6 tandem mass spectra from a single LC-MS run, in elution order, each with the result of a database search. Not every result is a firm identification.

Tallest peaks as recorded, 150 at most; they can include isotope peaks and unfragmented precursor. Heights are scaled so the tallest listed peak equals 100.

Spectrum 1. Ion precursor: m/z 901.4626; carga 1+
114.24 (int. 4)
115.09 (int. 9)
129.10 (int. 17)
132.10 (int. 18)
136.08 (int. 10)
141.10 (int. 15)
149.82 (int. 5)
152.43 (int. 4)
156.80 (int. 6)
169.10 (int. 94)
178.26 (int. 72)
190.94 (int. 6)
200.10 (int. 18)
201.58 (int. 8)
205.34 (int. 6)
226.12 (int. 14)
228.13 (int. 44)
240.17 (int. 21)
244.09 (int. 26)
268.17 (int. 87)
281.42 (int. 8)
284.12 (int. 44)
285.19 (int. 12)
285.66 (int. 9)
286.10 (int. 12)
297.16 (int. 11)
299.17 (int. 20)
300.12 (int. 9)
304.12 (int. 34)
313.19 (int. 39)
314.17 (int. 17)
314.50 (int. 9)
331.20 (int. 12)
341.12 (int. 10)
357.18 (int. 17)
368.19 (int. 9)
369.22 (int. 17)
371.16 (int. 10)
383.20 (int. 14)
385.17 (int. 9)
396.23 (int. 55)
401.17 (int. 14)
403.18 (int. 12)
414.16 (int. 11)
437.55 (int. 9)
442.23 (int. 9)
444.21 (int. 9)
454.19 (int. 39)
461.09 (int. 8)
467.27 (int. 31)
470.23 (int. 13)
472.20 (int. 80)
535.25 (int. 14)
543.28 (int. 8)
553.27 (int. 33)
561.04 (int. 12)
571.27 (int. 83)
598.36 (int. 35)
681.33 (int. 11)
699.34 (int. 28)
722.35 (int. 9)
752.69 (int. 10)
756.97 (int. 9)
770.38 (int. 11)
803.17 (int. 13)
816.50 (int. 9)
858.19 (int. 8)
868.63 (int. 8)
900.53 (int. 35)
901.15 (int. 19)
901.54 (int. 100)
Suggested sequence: TSDPAVQAI (0.90)
Annotation: {"132.10": "y1", "268.17": "int(PAV)", "284.12": "int(DPA)", "299.17": "int(AVQ)", "304.12": "b3", "313.19": "y3-H2O", "331.20": "y3", "371.16": "int(SDPA)", "383.20": "int(DPAV)", "396.23": "int(PAVQ)", "401.17": "b4", "444.21": "a5", "454.19": "b5-H2O", "467.27": "int(PAVQA)", "472.20": "b5", "543.28": "a6", "553.27": "b6-H2O", "571.27": "b6", "598.36": "y6", "681.33": "b7-H2O", "699.34": "b7", "770.38": "b8"}

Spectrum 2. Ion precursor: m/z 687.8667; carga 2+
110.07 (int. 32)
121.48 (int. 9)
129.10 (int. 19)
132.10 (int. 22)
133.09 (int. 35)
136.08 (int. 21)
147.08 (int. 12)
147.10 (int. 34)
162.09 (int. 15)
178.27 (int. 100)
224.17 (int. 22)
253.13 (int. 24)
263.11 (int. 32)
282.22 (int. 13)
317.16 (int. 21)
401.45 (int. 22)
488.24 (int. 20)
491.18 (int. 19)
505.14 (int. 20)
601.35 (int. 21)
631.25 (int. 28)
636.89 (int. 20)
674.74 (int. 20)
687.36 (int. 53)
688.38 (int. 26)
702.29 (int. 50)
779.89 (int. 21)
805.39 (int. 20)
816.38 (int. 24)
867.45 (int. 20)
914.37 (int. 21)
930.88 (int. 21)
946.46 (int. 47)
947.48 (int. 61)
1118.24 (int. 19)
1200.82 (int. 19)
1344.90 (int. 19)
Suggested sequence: no reliable match

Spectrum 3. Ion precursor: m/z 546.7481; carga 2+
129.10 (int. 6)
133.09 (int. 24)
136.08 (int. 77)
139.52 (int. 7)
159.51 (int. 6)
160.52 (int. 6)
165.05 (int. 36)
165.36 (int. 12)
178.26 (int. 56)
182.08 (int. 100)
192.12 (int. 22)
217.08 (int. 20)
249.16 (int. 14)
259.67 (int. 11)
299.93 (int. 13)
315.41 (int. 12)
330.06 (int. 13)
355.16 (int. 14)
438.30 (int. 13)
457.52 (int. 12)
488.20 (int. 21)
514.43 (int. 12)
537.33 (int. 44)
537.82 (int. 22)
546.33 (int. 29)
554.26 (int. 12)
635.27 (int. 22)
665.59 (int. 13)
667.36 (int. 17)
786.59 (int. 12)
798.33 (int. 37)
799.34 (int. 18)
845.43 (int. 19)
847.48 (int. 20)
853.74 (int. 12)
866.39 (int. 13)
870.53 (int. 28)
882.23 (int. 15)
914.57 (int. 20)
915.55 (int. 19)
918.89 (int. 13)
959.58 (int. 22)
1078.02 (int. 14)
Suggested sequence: DEKDFYLY (0.85)
Annotation: {"136.08": "Y immonium", "182.08": "y1", "217.08": "a2", "355.16": "b3-H2O", "488.20": "b4", "554.26": "int(KDFY)", "635.27": "b5", "798.33": "b6"}

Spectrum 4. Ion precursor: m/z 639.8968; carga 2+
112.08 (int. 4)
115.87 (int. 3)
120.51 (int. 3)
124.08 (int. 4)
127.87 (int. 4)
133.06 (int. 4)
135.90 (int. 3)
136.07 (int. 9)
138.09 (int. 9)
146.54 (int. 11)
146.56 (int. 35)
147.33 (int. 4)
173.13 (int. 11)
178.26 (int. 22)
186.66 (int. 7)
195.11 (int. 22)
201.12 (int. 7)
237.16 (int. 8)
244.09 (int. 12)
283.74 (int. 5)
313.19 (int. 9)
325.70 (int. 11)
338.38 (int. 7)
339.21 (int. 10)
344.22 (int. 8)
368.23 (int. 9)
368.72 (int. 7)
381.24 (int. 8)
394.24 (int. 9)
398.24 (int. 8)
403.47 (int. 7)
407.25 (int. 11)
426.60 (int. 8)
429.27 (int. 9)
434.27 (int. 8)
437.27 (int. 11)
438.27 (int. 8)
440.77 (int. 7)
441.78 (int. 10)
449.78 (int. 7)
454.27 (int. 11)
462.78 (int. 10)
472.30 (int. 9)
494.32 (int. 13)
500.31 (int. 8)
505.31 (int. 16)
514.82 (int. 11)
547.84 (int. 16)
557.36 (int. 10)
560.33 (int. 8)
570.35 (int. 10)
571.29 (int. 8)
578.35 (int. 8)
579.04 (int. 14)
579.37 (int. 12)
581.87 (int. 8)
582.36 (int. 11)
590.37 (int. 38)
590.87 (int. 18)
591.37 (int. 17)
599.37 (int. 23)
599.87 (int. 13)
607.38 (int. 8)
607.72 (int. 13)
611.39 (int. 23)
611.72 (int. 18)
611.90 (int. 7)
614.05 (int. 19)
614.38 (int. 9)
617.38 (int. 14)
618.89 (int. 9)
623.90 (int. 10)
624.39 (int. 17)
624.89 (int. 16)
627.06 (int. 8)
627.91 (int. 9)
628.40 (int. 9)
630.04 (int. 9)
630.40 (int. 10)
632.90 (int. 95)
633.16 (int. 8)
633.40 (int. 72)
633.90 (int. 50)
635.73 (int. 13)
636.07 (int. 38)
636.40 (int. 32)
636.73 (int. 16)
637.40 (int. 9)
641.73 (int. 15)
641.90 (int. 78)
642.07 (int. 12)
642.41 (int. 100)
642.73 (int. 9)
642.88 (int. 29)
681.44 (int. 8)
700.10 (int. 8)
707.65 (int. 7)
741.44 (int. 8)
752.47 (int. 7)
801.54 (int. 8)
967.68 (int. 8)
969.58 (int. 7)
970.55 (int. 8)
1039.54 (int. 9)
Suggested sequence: unidentified

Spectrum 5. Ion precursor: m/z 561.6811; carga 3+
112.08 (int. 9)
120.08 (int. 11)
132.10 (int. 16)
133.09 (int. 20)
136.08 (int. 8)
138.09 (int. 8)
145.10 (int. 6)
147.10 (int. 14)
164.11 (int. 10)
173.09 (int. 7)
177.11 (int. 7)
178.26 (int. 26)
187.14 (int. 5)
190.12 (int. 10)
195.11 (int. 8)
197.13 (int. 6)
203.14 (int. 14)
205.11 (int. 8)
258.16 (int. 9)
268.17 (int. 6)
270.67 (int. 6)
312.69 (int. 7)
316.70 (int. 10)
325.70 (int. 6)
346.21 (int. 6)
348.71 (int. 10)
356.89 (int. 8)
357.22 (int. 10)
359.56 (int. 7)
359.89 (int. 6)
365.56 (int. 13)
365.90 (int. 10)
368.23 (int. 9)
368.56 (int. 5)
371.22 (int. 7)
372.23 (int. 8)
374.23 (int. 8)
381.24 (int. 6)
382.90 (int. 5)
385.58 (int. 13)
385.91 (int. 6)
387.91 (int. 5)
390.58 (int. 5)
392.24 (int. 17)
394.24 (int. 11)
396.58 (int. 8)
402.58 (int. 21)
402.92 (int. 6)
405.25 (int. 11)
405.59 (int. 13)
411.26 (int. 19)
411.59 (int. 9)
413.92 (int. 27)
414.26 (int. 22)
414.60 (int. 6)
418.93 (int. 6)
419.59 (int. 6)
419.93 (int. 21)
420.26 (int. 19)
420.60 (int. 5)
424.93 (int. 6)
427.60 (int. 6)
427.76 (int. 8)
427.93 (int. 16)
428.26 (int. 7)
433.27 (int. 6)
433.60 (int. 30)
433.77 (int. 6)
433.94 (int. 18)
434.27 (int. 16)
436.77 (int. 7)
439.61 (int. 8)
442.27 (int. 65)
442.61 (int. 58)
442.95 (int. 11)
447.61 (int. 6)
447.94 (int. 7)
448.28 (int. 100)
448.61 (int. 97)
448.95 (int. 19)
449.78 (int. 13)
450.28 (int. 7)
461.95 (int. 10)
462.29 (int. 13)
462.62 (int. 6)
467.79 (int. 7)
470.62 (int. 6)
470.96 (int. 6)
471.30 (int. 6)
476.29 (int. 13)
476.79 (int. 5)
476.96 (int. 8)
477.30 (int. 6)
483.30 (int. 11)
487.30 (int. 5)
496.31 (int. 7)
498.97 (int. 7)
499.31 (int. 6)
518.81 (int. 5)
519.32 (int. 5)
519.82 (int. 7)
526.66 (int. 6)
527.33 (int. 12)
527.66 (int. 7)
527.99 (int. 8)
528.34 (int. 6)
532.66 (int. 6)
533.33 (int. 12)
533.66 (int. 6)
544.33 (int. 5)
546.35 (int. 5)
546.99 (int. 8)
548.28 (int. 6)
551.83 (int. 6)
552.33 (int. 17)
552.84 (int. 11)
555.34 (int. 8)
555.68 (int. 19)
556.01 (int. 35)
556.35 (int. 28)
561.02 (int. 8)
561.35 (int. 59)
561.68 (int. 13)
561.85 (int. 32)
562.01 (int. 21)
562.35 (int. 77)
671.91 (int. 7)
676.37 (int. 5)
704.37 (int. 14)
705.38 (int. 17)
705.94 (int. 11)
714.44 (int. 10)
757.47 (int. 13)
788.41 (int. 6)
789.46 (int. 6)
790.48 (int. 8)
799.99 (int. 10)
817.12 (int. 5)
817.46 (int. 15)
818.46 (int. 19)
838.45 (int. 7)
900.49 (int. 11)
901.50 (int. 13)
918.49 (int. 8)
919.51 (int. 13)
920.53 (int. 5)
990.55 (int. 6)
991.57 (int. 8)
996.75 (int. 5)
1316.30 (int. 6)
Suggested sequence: unassigned

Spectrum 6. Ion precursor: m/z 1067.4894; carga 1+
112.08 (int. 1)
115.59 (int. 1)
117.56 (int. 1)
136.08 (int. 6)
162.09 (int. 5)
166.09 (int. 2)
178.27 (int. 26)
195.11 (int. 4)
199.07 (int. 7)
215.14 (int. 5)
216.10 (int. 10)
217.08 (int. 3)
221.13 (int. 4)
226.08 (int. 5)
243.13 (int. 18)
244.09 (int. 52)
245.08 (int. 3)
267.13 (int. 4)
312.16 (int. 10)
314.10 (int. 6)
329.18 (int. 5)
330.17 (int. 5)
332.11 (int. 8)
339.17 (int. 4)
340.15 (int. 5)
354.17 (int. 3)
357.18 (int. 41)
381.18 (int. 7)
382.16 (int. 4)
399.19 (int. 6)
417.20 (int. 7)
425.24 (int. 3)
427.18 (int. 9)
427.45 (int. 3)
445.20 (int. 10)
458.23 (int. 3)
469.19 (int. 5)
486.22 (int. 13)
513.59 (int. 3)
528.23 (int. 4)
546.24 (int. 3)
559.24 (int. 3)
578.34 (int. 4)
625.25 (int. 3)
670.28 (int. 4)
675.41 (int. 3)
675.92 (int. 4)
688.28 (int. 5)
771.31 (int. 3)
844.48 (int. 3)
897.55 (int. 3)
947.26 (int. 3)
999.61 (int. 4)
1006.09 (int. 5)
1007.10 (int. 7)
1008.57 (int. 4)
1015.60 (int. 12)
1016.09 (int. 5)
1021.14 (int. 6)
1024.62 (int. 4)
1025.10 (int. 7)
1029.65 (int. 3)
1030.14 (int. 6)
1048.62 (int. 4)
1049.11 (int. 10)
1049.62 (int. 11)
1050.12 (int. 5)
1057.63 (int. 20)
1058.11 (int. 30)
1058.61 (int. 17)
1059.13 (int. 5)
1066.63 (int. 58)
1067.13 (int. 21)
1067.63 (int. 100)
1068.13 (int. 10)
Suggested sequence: NELESDLTF (0.90)
Annotation: {"166.09": "y1", "216.10": "a2", "244.09": "b2", "267.13": "y2", "312.16": "int(LES-H2O)", "329.18": "a3", "330.17": "int(LES)", "332.11": "int(ESD)", "357.18": "b3", "445.20": "int(LESD)", "469.19": "b4-NH3", "486.22": "b4", "688.28": "b6"}

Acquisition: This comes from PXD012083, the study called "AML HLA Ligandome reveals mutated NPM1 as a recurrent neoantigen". The material is from Homo sapiens. Cell lysis, HLA class I capture with W6/32 or HLA-DR capture with L243 on Protein A Sepharose, acetic acid elution, MWCO filtration, C18 StageTip desalting; nanoLC-MS/MS on in-house C18 columns, Orbitrap Elite (patients) or Fusion Lumos (cell lines). Recorded for this sample: clinical group: acute myeloid leukemia; extract: HLA-bound peptides (immunoprecipitation). No protease step here; the peptides were measured undigested. The spectra were recorded with HCD fragmentation.